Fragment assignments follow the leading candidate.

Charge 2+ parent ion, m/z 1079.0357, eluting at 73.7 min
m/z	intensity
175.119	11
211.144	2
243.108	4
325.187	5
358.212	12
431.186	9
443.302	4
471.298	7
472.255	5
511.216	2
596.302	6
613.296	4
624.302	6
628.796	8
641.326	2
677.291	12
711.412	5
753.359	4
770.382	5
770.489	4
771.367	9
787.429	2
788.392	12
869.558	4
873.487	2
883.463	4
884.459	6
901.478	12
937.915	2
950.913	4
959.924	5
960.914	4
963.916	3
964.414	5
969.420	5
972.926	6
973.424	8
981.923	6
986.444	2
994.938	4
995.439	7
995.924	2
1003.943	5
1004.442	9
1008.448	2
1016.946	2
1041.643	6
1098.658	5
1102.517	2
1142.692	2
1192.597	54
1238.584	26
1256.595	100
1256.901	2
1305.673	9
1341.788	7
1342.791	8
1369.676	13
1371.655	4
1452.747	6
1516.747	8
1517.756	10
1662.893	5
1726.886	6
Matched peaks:
ion	m/z
y1	175.12
y5	677.29
y9	1102.52
y11	1256.60
y11(2+)	628.80
y12	1369.68
y13	1516.75
y15	1726.89
b4	431.19
b6	641.33
b7	788.39
b8	901.48
y5-CH4SO	613.30
y11-CH4SO	1192.60
y11-H2O	1238.58
y12-CH4SO	1305.67
y13-CH4SO	1452.75
y15-CH4SO	1662.89
b5-NH3	511.22
b6-NH3	624.30
b7-H2O	770.38
b7-NH3	771.37
b8-H2O	883.46
b8-NH3	884.46
a8	873.49
int. PI	211.14
int. QN	243.11
int. NPI	325.19
int. PIF	358.21
int. PIFI	471.30
int. NPIF	472.26
y13 isotope	1517.76
Putative peptide: TSQNPIFIPGPTNIPEEM[+15.9949]R
P(correct): 90%
Chemical formula: C94H149N25O31S
Calculated monoisotopic mass: 2156.0572 Da
Residues whose order the peaks leave open: T1-N4, P5-I6, P9-G10, P11-I14, P15-M18

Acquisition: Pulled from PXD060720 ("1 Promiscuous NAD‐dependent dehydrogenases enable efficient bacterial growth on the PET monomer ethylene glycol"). The origin of the sample is Paracoccus denitrificans SD1. Sample conditions: material: cells. Protein digestion was performed with trypsin. Spectra were recorded on Orbitrap Exploris 480 using HCD fragmentation.